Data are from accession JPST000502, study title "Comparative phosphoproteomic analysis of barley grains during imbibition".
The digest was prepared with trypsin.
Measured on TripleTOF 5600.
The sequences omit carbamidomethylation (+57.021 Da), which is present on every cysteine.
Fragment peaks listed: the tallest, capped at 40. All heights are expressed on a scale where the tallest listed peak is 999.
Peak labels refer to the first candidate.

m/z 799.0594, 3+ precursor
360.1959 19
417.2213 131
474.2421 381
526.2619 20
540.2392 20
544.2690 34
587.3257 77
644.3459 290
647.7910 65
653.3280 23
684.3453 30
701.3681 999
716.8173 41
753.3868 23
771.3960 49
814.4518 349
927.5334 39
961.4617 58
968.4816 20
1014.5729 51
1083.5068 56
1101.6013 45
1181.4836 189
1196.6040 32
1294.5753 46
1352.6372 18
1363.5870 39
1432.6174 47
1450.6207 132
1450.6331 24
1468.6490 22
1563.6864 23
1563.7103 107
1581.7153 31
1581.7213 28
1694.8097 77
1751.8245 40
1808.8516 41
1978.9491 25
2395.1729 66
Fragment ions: 360.1959 = y3, 417.2213 = y4, 474.2421 = y5, 587.3257 = y6, 644.3459 = y7, 701.3681 = y8, 814.4518 = y9, 927.5334 = y10, 1014.5729 = y11, 1101.6013 = y12, 544.2690 = b7, 771.3960 = b10, 1181.4836 = b14, 1294.5753 = b15, 1468.6490 = b17, 1581.7153 = b18, 1694.8097 = b19, 1751.8245 = b20, 1808.8516 = b21, 1978.9491 = b23, 684.3453 = y8-17, 526.2619 = b7-18, 753.3868 = b10-18, 968.4816 = b13-98, 1083.5068 = b14-98, 1196.6040 = b15-98, 1363.5870 = b16-18, 1450.6207 = b17-18, 1563.7103 = b18-18, 2395.1729 = p
Possible peptides:
* AGSTGGLGGLGS[Phospho]ADLSSLLGGLGGNAR, 98%
Mods: phosphorylation on S12; Formula: C95H164N31O39P; Monoisotopic mass: 2394.1540 Da; Error: +1.0 ppm; Measured neutral mass: 2394.156 Da